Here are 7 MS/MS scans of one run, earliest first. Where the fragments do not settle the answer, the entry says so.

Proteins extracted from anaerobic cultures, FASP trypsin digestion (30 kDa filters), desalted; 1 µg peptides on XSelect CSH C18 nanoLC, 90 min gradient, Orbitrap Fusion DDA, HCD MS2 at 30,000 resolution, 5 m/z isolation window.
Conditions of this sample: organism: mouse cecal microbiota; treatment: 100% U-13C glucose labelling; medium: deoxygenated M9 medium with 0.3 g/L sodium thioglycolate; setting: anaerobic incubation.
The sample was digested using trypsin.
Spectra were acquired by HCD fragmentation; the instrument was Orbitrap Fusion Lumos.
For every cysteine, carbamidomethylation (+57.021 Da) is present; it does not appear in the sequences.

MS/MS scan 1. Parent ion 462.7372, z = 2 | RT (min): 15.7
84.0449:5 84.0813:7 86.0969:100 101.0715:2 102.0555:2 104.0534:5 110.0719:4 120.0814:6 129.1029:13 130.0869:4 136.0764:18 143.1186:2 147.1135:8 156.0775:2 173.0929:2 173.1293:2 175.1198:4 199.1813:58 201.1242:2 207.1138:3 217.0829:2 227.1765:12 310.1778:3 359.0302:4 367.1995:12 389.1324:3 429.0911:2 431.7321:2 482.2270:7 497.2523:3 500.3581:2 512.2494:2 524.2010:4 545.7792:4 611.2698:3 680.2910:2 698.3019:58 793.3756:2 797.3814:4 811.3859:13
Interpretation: LLSEDGYK
Est. probability: 99%
Formula: C41H65N9O15
Share of listed intensity explained: 85%
Bond coverage: 7 of 7
Ions assigned: imm(E-H2O) = 84.0449 | imm(K-NH3) = 84.0813 | imm(L/I) = 86.0969 | imm(E) = 102.0555 | y1-H2O = 129.1029 | y1-NH3 = 130.0869 | imm(Y) = 136.0764 | y1 = 147.1135 | internal LS-CO = 173.1293 | a2 = 199.1813 | internal LS = 201.1242 | internal SE = 217.0829 | b2 = 227.1765 | y2 = 310.1778 | y3 = 367.1995 | internal SEDG = 389.1324 | y4 = 482.2270 | y5 = 611.2698 | y6-H2O = 680.2910 | y6 = 698.3019 | y7-H2O = 793.3756 | y7 = 811.3859

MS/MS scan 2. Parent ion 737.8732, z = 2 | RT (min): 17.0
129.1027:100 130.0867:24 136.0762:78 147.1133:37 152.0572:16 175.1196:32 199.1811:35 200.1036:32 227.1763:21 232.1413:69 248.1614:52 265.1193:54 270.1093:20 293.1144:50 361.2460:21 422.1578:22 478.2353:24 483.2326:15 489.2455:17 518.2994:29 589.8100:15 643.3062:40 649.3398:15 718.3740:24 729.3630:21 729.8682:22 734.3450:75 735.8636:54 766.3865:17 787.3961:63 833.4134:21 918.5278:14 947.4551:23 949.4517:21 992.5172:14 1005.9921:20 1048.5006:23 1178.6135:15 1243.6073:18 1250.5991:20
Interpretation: RNPDNVAVVYDGR
Est. probability: 55%
Ions assigned: imm(Y) = 136.0762 | y1 = 175.1196 | y2 = 232.1413 | b4 = 483.2326 | precursor-NH3++ = 729.3630 | precursor-NH3++ M+1 = 729.8682 | y9 = 992.5172 | b11 = 1243.6073

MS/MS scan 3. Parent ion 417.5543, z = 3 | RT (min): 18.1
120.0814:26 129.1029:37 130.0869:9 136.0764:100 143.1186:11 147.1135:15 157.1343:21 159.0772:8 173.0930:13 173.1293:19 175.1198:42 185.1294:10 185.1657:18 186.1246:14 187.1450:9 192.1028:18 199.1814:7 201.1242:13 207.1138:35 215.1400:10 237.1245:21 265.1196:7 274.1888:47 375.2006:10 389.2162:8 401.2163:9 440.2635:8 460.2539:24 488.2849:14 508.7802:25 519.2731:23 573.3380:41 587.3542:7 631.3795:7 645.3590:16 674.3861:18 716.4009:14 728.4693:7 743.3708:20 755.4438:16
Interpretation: AYAADTLRDVR
Est. probability: 50%
Ions assigned: imm(Y) = 136.0764 | y1 = 175.1198 | a2 = 207.1138 | y2 = 274.1888 | y3 = 389.2162 | y9++ = 508.7802

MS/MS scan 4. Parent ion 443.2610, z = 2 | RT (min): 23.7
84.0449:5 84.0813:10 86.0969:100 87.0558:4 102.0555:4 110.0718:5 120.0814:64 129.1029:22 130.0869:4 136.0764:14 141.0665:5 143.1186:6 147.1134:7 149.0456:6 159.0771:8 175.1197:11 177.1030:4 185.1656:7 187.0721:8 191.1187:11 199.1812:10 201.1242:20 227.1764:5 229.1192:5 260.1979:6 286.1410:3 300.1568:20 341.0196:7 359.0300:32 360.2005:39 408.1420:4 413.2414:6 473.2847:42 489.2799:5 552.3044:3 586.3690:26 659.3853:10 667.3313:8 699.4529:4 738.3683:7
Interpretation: ADILIGAGR
Est. probability: 85%
Formula: C38H68N12O12
Share of listed intensity explained: 53%
Bond coverage: 5 of 8
Ions assigned: imm(L/I) = 86.0969 | a2 = 159.0771 | y1 = 175.1197 | b2 = 187.0721 | internal IL-CO = 199.1812 | internal DI-CO = 201.1242 | internal IL = 227.1764 | internal DI = 229.1192 | b3 = 300.1568 | y4 = 360.2005 | b4 = 413.2414 | y5 = 473.2847 | y6 = 586.3690 | y7 = 699.4529

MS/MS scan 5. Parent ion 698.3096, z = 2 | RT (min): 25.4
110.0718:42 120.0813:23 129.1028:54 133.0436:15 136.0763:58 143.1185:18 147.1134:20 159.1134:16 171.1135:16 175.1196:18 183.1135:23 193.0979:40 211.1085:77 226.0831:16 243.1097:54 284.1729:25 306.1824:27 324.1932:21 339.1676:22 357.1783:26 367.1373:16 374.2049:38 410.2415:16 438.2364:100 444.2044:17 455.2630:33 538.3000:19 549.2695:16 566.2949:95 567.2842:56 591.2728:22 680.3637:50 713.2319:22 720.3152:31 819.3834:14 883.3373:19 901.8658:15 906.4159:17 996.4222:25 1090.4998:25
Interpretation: none found

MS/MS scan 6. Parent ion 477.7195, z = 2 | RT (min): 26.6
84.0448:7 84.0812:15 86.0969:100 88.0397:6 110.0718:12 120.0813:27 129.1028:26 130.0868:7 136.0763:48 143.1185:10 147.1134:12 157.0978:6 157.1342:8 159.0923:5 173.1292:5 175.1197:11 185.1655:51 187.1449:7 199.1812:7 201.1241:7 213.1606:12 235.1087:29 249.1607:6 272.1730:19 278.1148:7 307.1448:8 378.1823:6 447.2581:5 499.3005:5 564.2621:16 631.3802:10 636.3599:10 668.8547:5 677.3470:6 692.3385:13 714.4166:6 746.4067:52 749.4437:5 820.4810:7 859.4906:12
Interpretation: DFSWNASK
Est. probability: 55%
Ions assigned: imm(K-NH3) = 84.0812 | a1 = 88.0397 | imm(F) = 120.0813 | y1-H2O = 129.1028 | y1-NH3 = 130.0868 | y1 = 147.1134 | imm(W) = 159.0923 | a2 = 235.1087 | y6 = 692.3385

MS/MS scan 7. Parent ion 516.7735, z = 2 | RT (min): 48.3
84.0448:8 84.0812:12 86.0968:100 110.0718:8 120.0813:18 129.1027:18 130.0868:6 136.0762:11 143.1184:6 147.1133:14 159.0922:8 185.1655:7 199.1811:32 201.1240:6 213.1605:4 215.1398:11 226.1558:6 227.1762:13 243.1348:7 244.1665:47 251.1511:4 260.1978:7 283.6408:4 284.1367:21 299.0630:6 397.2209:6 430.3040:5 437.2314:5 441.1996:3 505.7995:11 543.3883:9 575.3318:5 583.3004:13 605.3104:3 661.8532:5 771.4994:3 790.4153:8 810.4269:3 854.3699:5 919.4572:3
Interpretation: IEYFGYLK
Est. probability: 65%
Ions assigned: imm(E-H2O) = 84.0448 | imm(K-NH3) = 84.0812 | imm(L/I) = 86.0968 | imm(F) = 120.0813 | y1-H2O = 129.1027 | y1-NH3 = 130.0868 | imm(Y) = 136.0762 | y1 = 147.1133 | a2 = 215.1398 | b2 = 243.1348 | y2 = 260.1978 | y6 = 790.4153 | y7 = 919.4572